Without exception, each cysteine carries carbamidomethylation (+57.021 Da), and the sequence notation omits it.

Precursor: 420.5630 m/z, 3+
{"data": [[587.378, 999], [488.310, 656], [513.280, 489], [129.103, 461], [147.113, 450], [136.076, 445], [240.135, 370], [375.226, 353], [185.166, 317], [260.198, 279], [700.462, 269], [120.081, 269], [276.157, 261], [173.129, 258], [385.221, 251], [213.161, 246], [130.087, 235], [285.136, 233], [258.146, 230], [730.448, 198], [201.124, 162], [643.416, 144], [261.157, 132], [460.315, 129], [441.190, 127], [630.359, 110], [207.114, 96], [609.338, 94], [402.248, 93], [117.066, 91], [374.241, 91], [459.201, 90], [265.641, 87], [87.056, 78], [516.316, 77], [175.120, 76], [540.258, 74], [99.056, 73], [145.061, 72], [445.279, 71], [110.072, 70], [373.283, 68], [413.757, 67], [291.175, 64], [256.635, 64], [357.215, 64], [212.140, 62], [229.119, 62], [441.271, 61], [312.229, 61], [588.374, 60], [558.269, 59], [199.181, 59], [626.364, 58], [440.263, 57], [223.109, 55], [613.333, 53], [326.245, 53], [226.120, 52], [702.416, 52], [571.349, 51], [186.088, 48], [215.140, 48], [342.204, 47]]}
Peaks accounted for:
- 87.056: Imm-N
- 110.072: Imm-H
- 120.081: Imm-F
- 129.103: y(1)-H2O
- 130.087: y(1)-NH3
- 147.113: y(1)
- 260.198: y(2)
- 285.136: b(2)
- 373.283: y(3)
- 441.190: b(4)-H2O
- 459.201: b(4)
- 460.315: y(4)
- 540.258: b(5)-H2O
- 558.269: b(5)
- 571.349: y(5)-NH3
- 588.374: y(5)
- 702.416: y(6)
Peptide call: FHSSVNQSILK
Conf.: 0.99
PTMs: none | Chemical formula: C56H90N16O17 | Cleavages seen: 8 of 10 | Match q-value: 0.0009 | Neutral mass: 1258.667 Da | Residues the ladder does not order: F1-H2

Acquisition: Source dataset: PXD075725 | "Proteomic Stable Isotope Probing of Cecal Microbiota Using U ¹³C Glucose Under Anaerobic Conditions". The sample: organism: mouse cecal microbiota; treatment: 100% U-13C glucose labelling; medium: deoxygenated M9 medium with 0.3 g/L sodium thioglycolate; setting: anaerobic incubation. Proteins were proteolysed with trypsin. Mass spectrometer: Orbitrap Fusion Lumos. Fragmentation method: HCD.